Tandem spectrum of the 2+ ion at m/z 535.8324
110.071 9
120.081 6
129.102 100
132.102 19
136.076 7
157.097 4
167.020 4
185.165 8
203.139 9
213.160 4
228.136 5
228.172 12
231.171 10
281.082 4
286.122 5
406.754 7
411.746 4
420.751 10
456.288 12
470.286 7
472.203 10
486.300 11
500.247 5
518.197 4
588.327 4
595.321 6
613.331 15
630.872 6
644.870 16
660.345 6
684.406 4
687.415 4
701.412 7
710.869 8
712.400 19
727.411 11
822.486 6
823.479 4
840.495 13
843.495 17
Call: VKAENGKLVI
Probability correct: 0.99
Mods: none | Molecular formula: C48H87N13O14 | Monoisotopic mass: 1069.6495 Da | Share of listed intensity explained: 29% | From protein: Glyceraldehyde-3-phosphate dehydrogenase (GAPDH, P04406) | Protein's organism: Homo sapiens | Neutral mass: 1069.650 Da
Fragment annotation:
m/z 132.102: y1
m/z 231.171: y2
m/z 843.495: y8
m/z 486.300: y9(2+)
m/z 228.172: b2
m/z 727.411: b7
m/z 840.495: b8
m/z 420.751: b8(2+)
m/z 470.286: b9(2+)
m/z 213.160: y2-18
m/z 822.486: b8-18
m/z 411.746: b8-18(2+)

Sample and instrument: Species listed for the study: Escherichia coli and Homo sapiens. Experimental condition: strain: A549; material: cells. The peptides under study were measured in the absence of a protease digestion step. Fragmentation was carried out by HCD, with Orbitrap Exploris 480 as the instrument.